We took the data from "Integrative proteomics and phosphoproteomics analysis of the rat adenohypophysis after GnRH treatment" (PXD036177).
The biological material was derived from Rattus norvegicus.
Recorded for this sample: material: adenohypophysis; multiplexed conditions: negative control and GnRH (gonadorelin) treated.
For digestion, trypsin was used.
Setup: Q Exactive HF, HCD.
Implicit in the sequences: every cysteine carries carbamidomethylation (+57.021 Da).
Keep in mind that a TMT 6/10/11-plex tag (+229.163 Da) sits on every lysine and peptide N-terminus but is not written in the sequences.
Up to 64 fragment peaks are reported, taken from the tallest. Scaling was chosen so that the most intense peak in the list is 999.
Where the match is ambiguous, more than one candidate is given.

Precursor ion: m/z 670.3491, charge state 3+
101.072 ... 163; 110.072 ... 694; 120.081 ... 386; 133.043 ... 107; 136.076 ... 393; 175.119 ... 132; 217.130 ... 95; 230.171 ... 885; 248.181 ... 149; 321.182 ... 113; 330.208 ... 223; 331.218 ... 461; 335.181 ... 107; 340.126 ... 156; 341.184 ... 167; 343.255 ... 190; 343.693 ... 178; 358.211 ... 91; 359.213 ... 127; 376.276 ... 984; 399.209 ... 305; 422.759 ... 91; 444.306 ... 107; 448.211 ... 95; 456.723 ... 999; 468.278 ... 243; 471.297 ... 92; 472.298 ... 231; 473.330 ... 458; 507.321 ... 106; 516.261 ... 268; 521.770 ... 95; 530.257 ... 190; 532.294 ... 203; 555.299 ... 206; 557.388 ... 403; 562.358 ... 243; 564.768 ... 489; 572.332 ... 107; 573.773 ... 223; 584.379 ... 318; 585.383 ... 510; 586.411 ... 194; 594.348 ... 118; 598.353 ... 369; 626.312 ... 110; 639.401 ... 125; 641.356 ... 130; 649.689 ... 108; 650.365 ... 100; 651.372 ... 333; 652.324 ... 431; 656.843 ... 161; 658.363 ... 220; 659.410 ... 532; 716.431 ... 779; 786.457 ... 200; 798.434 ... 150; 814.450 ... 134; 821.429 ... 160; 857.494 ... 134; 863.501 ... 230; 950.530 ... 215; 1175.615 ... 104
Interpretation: QSSHQDFSFGPWK 0.99
Mods: only the fixed ones; Molecular formula: C87[13C]8H135N21[15N]2O25; Theoretical neutral mass: 2008.0209 Da; Precursor mass error: +2.3 ppm; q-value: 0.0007; Precursor neutral mass: 2008.025 Da; Specificity: one end was not made by the enzyme
Ions assigned: 456.72 (b6²⁺), 376.28 (y1), 230.17 (intact tag), 716.43 (y4), 110.07 (Imm-H), 659.41 (y3), 564.77 (b8-H2O²⁺), 652.32 (b4-NH3), 120.08 (Imm-F), 399.21 (b5²⁺), 562.36 (y2), 863.50 (y5), 573.77 (b8²⁺), 330.21 (y3²⁺), 950.53 (y6), 532.29 (b3), 530.26 (b7²⁺), 101.07 (Imm-Q), 335.18 (b4²⁺), 448.21 (b6-NH3²⁺)